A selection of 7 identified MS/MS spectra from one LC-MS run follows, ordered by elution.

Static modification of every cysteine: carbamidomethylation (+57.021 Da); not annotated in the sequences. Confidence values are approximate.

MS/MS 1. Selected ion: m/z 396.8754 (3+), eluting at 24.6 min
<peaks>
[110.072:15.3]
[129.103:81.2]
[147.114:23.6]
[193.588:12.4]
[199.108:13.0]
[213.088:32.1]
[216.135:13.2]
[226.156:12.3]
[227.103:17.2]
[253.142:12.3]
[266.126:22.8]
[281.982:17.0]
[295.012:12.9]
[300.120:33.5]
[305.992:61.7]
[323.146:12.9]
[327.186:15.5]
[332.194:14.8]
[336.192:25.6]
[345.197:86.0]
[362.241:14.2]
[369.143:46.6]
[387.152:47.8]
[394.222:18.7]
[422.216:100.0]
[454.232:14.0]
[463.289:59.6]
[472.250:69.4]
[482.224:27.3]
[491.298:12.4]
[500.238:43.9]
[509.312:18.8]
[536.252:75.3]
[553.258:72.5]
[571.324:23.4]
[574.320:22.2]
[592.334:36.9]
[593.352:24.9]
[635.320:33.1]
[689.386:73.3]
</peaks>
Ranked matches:
1) PDSSLPETSKK, probability 0.99
Ion assignments: 147.114 is y1; 362.241 is y3; 463.289 is y4; 592.334 is y5; 689.386 is y6; 345.197 is y6^2+; 213.088 is b2; 300.120 is b3; 387.152 is b4; 500.238 is b5; 129.103 is y1-H2O; 574.320 is y5-H2O; 336.192 is y6-H2O^2+; 369.143 is b4-H2O; 482.224 is b5-H2O; 199.108 is int. PE-CO; 216.135 is int. SK; 227.103 is int. PE

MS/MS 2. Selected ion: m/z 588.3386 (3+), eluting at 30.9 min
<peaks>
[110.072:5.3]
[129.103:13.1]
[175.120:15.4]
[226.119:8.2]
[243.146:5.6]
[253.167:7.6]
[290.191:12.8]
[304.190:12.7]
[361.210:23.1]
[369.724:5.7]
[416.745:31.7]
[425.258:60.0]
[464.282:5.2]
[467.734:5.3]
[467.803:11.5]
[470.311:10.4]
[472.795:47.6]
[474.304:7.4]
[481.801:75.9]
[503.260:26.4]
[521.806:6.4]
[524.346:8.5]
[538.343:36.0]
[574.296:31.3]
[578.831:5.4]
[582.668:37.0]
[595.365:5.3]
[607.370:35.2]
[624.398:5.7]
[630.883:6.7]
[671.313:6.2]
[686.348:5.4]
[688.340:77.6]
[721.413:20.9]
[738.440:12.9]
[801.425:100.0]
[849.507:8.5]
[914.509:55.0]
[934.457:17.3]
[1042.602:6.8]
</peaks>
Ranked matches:
1) IRSLHNKLLNAAQER, probability 0.99
Ion assignments: 175.120 is y1; 503.260 is y4; 574.296 is y5; 688.340 is y6; 801.425 is y7; 914.509 is y8; 1042.602 is y9; 521.806 is y9^2+; 578.831 is y10^2+; 470.311 is b4; 607.370 is b5; 304.190 is b5^2+; 721.413 is b6; 361.210 is b6^2+; 849.507 is b7; 425.258 is b7^2+; 481.801 is b8^2+; 538.343 is b9^2+; 595.365 is b10^2+; 630.883 is b11^2+; 671.313 is y6-NH3; 253.167 is b2-NH3; 416.745 is b7-NH3^2+; 472.795 is b8-H2O^2+; 582.668 is precursor-NH3^3+; 243.146 is int. NK; 110.072 is Imm-H

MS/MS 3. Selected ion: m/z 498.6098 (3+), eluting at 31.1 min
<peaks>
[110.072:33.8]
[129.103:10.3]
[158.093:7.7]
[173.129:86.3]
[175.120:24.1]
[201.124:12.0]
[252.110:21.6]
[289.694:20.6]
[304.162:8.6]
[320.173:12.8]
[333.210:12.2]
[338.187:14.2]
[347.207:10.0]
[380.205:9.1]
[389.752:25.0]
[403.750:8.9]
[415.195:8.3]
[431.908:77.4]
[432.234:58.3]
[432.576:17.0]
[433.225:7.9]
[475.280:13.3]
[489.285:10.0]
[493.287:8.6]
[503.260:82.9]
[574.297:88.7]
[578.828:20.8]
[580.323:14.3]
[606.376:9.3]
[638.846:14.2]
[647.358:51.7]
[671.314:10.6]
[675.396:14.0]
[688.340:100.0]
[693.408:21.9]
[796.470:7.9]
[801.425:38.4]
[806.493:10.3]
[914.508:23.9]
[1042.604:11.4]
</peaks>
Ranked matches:
1) SLHNKLLNAAQER, probability 0.99
Ion assignments: 175.120 is y1; 304.162 is y2; 503.260 is y4; 574.297 is y5; 688.340 is y6; 801.425 is y7; 914.508 is y8; 1042.604 is y9; 578.828 is y10^2+; 647.358 is y11^2+; 431.908 is y11^3+; 201.124 is b2; 338.187 is b3; 580.323 is b5; 693.408 is b6; 347.207 is b6^2+; 806.493 is b7; 403.750 is b7^2+; 158.093 is y1-NH3; 415.195 is y3-NH3; 671.314 is y6-NH3; 638.846 is y11-NH3^2+; 320.173 is b3-H2O; 675.396 is b6-H2O; 173.129 is a2; 252.110 is int. HN; 380.205 is int. HNK; 493.287 is int. LHNK; 110.072 is Imm-H

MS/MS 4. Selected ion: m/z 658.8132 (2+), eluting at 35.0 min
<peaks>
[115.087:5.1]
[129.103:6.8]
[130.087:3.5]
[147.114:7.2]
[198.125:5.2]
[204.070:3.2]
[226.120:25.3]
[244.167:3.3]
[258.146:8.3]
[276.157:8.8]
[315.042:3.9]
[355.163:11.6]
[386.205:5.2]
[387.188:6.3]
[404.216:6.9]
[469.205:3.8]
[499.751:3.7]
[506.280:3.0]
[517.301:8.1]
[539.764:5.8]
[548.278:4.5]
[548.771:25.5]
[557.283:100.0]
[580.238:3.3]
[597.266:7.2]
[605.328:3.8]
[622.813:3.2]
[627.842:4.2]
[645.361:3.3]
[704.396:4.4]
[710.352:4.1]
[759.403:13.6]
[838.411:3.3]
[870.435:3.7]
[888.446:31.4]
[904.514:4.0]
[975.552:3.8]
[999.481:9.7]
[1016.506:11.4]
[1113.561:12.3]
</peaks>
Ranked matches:
1) MAPQENQLQEK with an M+1 precursor, probability 0.90
Ion assignments: 147.114 is y1; 276.157 is y2; 404.216 is y3; 517.301 is y4; 645.361 is y5; 759.403 is y6; 888.446 is y7; 1016.506 is y8; 1113.561 is y9; 557.283 is y9^2+; 129.103 is y1-H2O; 130.087 is y1-NH3; 258.146 is y2-H2O; 386.205 is y3-H2O; 387.188 is y3-NH3; 870.435 is y7-H2O; 999.481 is y8-NH3; 499.751 is y8-H2O^2+; 548.278 is y9-H2O^2+; 548.771 is y9-NH3^2+; 198.125 is int. PQ-CO; 226.120 is int. PQ; 355.163 is int. PQE; 469.205 is int. PQEN; 597.266 is int. PQENQ; 710.352 is int. PQENQL

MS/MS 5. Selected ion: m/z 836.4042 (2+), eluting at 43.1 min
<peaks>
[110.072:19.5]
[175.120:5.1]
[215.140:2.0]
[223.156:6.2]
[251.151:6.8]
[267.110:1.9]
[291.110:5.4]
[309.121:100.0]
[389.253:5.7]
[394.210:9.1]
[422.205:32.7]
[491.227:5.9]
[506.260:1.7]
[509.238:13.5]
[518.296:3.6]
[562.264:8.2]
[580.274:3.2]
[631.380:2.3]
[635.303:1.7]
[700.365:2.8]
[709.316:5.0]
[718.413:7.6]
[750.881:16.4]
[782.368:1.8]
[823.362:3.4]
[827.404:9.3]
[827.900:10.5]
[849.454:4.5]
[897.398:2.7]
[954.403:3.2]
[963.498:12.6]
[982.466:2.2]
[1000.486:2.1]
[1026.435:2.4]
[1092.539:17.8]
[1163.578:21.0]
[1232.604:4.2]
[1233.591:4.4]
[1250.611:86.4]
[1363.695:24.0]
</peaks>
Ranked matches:
1) [+42.0106]-EHISAENMSLETLR, probability 0.99
Ion assignments: 175.120 is y1; 389.253 is y3; 518.296 is y4; 631.380 is y5; 718.413 is y6; 849.454 is y7; 963.498 is y8; 1092.539 is y9; 1163.578 is y10; 1250.611 is y11; 1363.695 is y12; 750.881 is y13^2+; 309.121 is b2; 422.205 is b3; 509.238 is b4; 580.274 is b5; 709.316 is b6; 823.362 is b7; 954.403 is b8; 1232.604 is y11-H2O; 1233.591 is y11-NH3; 291.110 is b2-H2O; 491.227 is b4-H2O; 562.264 is b5-H2O; 394.210 is a3; 827.404 is precursor-H2O^2+; 827.900 is precursor-NH3^2+; 215.140 is int. TL; 223.156 is int. HI-CO; 251.151 is int. HI; 110.072 is Imm-H

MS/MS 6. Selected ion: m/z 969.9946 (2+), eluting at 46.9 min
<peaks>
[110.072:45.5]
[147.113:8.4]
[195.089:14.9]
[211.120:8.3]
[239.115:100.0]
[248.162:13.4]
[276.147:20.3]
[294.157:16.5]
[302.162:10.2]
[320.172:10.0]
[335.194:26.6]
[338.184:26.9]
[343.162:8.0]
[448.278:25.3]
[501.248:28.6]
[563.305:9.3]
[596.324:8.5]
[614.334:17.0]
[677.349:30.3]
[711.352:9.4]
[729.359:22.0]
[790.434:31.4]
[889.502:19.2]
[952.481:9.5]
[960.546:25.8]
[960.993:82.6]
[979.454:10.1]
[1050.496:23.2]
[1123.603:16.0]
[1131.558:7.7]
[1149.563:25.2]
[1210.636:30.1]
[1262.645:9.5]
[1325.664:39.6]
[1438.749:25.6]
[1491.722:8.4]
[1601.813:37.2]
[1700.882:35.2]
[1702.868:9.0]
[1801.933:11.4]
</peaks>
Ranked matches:
1) HTVYLDSYAVINDLSTK, probability 0.99
Ion assignments: 147.113 is y1; 248.162 is y2; 335.194 is y3; 448.278 is y4; 563.305 is y5; 677.349 is y6; 790.434 is y7; 889.502 is y8; 960.546 is y9; 1123.603 is y10; 1210.636 is y11; 1325.664 is y12; 1438.749 is y13; 1601.813 is y14; 1700.882 is y15; 1801.933 is y16; 239.115 is b2; 338.184 is b3; 501.248 is b4; 614.334 is b5; 729.359 is b6; 979.454 is b8; 1050.496 is b9; 1149.563 is b10; 1262.645 is b11; 1491.722 is b13; 320.172 is b3-H2O; 596.324 is b5-H2O; 711.352 is b6-H2O; 1131.558 is b10-H2O; 211.120 is a2; 960.993 is precursor-H2O^2+; 343.162 is int. IND; 110.072 is Imm-H

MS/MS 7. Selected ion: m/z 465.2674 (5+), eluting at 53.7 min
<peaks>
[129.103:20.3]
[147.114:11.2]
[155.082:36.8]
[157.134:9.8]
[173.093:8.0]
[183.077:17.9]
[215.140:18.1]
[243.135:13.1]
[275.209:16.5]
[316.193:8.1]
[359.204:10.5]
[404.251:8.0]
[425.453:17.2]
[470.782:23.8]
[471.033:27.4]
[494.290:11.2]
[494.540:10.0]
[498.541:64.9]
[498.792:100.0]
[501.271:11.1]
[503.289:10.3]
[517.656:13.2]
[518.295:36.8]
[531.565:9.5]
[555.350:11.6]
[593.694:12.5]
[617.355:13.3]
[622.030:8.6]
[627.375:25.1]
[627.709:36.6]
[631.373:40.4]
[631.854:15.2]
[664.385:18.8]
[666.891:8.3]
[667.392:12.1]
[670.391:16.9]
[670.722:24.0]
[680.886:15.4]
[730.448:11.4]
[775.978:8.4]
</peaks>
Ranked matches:
1) EALETDLYKRFILVLNEKK, probability 0.99
Ion assignments: 147.114 is y1; 275.209 is y2; 404.251 is y3; 518.295 is y4; 631.373 is y5; 316.193 is y5^2+; 730.448 is y6; 775.978 is y12^2+; 517.656 is y12^3+; 555.350 is y13^3+; 593.694 is y14^3+; 627.375 is y15^3+; 670.391 is y16^3+; 129.103 is y1-H2O; 501.271 is y4-NH3; 183.077 is b2-H2O; 173.093 is a2; 627.709 is y15^3+ isotope; 670.722 is y16^3+ isotope

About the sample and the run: The sample under study is from Homo sapiens. The digesting enzyme was trypsin. Fragmentation used: HCD.